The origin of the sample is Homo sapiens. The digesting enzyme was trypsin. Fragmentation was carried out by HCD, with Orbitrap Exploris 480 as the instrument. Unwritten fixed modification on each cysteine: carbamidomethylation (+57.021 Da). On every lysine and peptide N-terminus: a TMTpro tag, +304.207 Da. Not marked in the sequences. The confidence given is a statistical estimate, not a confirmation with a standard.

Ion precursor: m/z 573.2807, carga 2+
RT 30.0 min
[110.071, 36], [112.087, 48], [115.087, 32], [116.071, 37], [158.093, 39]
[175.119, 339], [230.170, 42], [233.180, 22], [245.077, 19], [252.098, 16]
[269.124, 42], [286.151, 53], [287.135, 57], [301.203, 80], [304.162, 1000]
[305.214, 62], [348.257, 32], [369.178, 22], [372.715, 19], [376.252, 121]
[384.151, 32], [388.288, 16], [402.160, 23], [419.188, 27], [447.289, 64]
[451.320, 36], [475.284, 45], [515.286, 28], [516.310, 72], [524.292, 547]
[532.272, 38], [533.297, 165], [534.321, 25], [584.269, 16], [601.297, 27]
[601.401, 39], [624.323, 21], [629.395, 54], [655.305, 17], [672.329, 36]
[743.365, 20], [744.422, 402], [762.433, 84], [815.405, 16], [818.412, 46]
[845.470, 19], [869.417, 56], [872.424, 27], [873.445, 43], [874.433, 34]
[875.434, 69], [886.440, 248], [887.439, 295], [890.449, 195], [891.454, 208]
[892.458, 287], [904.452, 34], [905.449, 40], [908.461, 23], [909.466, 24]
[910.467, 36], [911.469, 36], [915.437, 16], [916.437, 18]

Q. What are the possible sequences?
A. AAS(+79.97)LDER - 0.99

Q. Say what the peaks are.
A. 175.119 = y1 | 304.162 = y2 | 419.188 = y3 | 532.272 = y4 | 376.252 = b1 | 447.289 = b2 | 158.093 = y1-NH3 | 286.151 = y2-H2O | 287.135 = y2-NH3 | 402.160 = y3-NH3 | 601.297 = y5-H3PO4 | 672.329 = y6-H3PO4 | 516.310 = b3-H3PO4 | 629.395 = b4-H3PO4 | 744.422 = b5-H3PO4 | 348.257 = a1 | 524.292 = precursor-H3PO4++ | 245.077 = internal-DE | 112.087 = imm(R-NH3) | 305.214 = intact tag

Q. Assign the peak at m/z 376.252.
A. The peak at m/z 376.252 is assigned to b1, which represents the first residue (A), charge 1+.

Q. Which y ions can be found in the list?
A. y1, y2, y3 and y4.